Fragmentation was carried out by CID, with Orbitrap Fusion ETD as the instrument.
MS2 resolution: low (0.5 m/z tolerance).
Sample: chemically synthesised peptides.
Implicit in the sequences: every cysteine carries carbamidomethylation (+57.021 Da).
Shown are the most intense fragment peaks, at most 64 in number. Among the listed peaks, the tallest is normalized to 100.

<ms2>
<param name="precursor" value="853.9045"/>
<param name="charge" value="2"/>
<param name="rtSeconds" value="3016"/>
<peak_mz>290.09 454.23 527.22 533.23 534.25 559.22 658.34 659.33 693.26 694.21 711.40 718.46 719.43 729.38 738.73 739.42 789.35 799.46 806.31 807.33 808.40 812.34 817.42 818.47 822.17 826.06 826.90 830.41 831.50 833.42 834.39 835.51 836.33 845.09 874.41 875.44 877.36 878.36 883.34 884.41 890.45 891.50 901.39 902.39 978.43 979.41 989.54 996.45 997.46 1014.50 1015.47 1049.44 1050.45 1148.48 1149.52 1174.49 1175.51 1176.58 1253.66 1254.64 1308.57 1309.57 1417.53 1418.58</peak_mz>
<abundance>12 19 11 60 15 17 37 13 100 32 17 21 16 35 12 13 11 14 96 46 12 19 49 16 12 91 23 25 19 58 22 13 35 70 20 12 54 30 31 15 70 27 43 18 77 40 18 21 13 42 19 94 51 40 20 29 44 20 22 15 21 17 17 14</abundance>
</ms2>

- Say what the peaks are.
  y2 +DR	290.09
y4 +GW	533.23
y5 +C	693.26
y6 +L	806.31
y7 +A	877.36
y8 +T	978.43
y9 +A	1049.44
y10 +V	1148.48
y11 +C	1308.57
b5	559.22
b6 +V	658.34
b7 +A	729.38
b8 +T	830.41
b9 +A	901.39
b10 +L	1014.50
b11 +C	1174.49
b13 +GW	1417.53
y6-NH3	789.35
b8-H2O	812.34
b10-H2O	996.45
y12(2+) or b7-H2O	711.40
p-H2O(2+)	845.09
y4 M+1	534.25
b6 M+1	659.33
y5 M+1	694.21
y6 M+1	807.33
y7 M+1	878.36
b9 M+1	902.39
y8 M+1	979.41
b10-H2O M+1	997.46
b10 M+1	1015.47
y9 M+1	1050.45
y10 M+1	1149.52
y11 M+1	1309.57
b13 M+1	1418.58

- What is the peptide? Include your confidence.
  GLDLCVATALCGWDR (prob. 0.99)

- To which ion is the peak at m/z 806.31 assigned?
  You are looking at y6 at m/z 806.31, which corresponds to the last 6 residues (LCGWDR), charge 1+.